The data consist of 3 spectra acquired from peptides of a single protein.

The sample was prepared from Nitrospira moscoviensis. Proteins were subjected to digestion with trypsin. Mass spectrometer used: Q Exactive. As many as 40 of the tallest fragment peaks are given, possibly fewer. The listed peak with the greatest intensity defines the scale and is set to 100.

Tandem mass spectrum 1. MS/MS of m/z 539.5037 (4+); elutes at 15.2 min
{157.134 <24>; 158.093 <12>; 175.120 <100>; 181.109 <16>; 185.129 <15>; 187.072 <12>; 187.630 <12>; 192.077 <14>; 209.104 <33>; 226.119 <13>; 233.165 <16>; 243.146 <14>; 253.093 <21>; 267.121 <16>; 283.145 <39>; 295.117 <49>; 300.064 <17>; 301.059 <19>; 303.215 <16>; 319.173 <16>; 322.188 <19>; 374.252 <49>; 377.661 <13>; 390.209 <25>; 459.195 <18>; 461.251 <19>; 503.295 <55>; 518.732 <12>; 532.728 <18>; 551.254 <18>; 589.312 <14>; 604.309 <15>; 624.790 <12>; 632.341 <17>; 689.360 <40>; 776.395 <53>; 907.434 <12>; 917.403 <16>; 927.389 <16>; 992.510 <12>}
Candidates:
1. IAHDTERDYFMSGEEAKR (prob. 99%)
Fragment matches: 175.120 is y1, 503.295 is y4, 776.395 is y7, 374.252 is y3, 689.360 is y6, 209.104 is AH internal, 157.134 is a2, 253.093 is HD internal, 322.188 is b3, 551.254 is b9^2, 632.341 is y5, 303.215 is y2, 181.109 is AH-28 internal, 917.403 is y15^2, 185.129 is b2, 243.146 is y4-18^2, 158.093 is y1-17, 907.434 is y8, 187.630 is y3^2, 187.072 is GE internal, 624.790 is b10^2

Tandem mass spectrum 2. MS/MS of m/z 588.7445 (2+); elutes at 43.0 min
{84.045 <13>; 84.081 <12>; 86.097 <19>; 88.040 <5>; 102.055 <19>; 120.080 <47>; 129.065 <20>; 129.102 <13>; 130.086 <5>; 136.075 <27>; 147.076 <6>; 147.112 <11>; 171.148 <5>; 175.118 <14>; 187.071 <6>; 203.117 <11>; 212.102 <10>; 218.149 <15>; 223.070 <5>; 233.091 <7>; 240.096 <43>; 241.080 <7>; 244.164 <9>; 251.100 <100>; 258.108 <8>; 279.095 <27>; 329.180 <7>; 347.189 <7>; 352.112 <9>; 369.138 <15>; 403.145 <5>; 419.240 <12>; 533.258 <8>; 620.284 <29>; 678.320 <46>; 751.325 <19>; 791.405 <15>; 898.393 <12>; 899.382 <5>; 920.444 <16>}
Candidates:
1. DYFMSGEEAK (prob. 99%)
Fragment matches: 251.100 is a2, 120.080 is Imm-F, 620.284 is y6, 279.095 is b2, 136.075 is Imm-Y, 102.055 is Imm-E, 751.325 is y7, 218.149 is y2, 84.045 is Imm-E-18, 129.102 is y1-18, 84.081 is Imm-K-17, 898.393 is y8, 147.112 is y1, 533.258 is y5, 329.180 is y3-18, 347.189 is y3, 187.071 is GE internal, 403.145 is SGEE internal, 88.040 is a1, 130.086 is y1-17
Probable second peptide in the scan: EQELGSDLMR, 2+, precursor 589.28. Ions: 175.118 is y1, 258.108 is b2, 419.240 is y3, 678.320 is y6, 791.405 is y7, 920.444 is y8

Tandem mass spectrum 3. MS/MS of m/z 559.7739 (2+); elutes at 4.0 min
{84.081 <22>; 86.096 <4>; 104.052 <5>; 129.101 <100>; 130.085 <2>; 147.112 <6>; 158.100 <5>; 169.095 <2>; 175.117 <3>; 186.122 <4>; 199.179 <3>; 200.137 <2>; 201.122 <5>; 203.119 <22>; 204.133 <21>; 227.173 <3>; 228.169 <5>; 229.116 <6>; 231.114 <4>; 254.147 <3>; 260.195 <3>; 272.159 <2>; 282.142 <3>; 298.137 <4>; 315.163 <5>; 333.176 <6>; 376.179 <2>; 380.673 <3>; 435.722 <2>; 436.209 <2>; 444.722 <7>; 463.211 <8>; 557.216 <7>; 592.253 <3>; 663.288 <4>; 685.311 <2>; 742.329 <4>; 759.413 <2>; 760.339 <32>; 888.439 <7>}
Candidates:
1. MVKPAESGDGK (prob. 99%)
Fragment matches: 129.101 is y1-18, 760.339 is y8, 84.081 is Imm-K-17, 203.119 is a2, 204.133 is y2, 463.211 is y5, 557.216 is PAESGD internal, 444.722 is y9^2, 888.439 is y9, 147.112 is y1, 104.052 is Imm-M, 228.169 is VK internal, 742.329 is y8-18, 298.137 is PAE internal, 663.288 is y7, 231.114 is b2, 186.122 is y2-18, 592.253 is y6, 380.673 is y8^2, 130.085 is y1-17, 436.209 is y9-17^2, 169.095 is PA internal, 376.179 is y4

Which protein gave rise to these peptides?
ATP-dependent Clp protease proteolytic subunit (clpP, A0A0K2G6Z7).

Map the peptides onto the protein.
IAHDTERDYFMSGEEAKR (164-181), DYFMSGEEAK (171-180), MVKPAESGDGK (195-205).

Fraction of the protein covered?
29 of 210 residues covered (14%).